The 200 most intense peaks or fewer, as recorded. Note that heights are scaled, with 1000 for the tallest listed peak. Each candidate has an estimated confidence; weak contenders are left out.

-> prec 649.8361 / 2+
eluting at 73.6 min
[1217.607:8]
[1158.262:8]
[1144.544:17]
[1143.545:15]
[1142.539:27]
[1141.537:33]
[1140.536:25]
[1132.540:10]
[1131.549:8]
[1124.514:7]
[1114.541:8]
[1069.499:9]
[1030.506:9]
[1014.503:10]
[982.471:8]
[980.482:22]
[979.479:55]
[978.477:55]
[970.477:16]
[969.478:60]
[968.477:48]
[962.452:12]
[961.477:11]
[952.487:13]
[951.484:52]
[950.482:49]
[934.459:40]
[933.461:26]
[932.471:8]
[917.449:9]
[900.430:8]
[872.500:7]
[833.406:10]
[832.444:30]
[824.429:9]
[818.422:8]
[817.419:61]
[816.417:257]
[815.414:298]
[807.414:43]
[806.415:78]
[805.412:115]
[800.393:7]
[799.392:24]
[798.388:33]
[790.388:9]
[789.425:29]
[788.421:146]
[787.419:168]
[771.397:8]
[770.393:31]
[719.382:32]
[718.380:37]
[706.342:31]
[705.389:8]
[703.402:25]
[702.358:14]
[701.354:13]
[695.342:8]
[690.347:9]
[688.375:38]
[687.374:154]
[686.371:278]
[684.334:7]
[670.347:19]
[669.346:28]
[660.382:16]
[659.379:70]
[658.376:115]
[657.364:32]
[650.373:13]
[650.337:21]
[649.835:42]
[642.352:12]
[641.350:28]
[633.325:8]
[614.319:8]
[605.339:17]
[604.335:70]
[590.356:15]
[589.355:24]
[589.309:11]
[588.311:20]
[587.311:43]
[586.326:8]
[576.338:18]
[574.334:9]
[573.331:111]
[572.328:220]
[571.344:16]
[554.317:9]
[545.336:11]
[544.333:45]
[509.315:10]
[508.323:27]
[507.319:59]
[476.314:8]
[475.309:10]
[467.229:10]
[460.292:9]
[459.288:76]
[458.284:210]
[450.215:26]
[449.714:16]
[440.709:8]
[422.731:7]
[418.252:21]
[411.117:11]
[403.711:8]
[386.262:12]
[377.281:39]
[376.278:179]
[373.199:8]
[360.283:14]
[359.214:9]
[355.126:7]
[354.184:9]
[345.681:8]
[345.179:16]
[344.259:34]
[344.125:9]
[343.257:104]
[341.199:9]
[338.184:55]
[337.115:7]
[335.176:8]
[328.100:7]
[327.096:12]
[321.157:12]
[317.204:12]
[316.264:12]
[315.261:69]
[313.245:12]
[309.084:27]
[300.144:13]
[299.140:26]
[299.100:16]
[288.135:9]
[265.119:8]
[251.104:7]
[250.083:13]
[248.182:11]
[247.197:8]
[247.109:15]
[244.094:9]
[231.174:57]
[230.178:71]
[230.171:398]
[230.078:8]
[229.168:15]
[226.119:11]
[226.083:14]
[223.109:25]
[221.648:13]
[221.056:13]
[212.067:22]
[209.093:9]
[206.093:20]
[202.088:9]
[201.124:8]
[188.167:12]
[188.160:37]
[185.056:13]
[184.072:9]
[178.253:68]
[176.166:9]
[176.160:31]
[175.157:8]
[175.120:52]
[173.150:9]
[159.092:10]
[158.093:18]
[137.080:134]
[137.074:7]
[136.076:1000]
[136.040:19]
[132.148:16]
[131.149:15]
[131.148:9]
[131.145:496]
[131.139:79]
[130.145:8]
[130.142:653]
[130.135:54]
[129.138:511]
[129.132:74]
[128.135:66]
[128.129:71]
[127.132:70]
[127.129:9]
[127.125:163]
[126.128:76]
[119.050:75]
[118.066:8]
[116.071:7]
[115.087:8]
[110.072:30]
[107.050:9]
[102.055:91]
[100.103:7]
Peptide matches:
#1 [TMT6plex]-STWVEEYR: 0.99
Modifications: a TMT 6/10/11-plex tag on the N-terminus; Theoretical neutral mass: 1297.6506 Da; Bond coverage: 7 of 7; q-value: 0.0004; Source protein: Probable butyrate:acetyl-CoA coenzyme A-transferase (Dhaf_4529, B8FWN2); Position in protein: 2-9; Neutral mass: 1297.658 Da; Order not shown by the fragments: none
Fragment matches:
y1+	175.120
y2+	338.184
y3+	467.229
y5+	695.342
y7+	982.471
b1+	317.204
b2+	418.252
b3+	604.335
b4+	703.402
b5+	832.444
y1-NH3+	158.093
y2-NH3+	321.157
b3-H2O+	586.326
a3+	576.338
precursor++	649.835
E immonium	102.055
Y immonium	136.076
W immonium	159.092
whole tag	230.171
reporter	126.128
reporter	127.125
reporter	127.129
reporter	127.132
reporter	128.129
reporter	128.135
reporter	129.132
reporter	129.138
reporter	130.135
reporter	130.142
reporter	130.145
reporter	131.139
reporter	131.145
reporter	131.148
reporter	131.149
reporter iso1	132.148
Y immonium iso1	137.080
whole tag iso1	231.174
b3+ iso1	605.339
precursor++ iso1	650.337

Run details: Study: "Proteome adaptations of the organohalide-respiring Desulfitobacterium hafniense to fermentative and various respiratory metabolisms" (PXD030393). Derived from Desulfitobacterium hafniense DCB-2. Recorded for this sample: strain: DCB-2; material: cells; extract: OFF-Gel peptide fraction; fraction: 02. The proteins were cleaved with trypsin. Note that the data were acquired on Orbitrap Fusion Lumos with HCD fragmentation.